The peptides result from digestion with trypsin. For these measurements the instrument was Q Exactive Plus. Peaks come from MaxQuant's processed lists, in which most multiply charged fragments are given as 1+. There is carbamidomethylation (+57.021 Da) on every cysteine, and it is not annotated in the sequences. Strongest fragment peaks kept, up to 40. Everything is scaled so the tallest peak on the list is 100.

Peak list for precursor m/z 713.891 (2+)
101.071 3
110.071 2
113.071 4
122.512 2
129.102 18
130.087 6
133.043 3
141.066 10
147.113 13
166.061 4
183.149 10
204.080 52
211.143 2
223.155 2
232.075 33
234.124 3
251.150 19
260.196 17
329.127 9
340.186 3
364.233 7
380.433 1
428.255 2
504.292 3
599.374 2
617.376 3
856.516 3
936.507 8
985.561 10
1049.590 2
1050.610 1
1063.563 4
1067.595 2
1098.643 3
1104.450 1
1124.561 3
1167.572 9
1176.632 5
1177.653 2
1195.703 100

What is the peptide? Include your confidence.
- CAPIETRPLELK	confident

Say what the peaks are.
147.113 -> y1, 260.196 -> y2, 599.374 -> y5, 856.516 -> y7, 985.561 -> y8, 1098.643 -> y9, 1195.703 -> y10, 232.075 -> b2, 329.127 -> b3, 1167.572 -> b10, 129.102 -> y1-H2O, 130.087 -> y1-NH3, 133.043 -> a1, 204.080 -> a2, 183.149 -> int. PI-CO, 211.143 -> int. PI, 340.186 -> int. PIE

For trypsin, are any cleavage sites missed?
No site was missed.

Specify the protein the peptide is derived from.
NAD-dependent alcohol dehydrogenase (adh5, A0A060HK18), residues 29 to 40.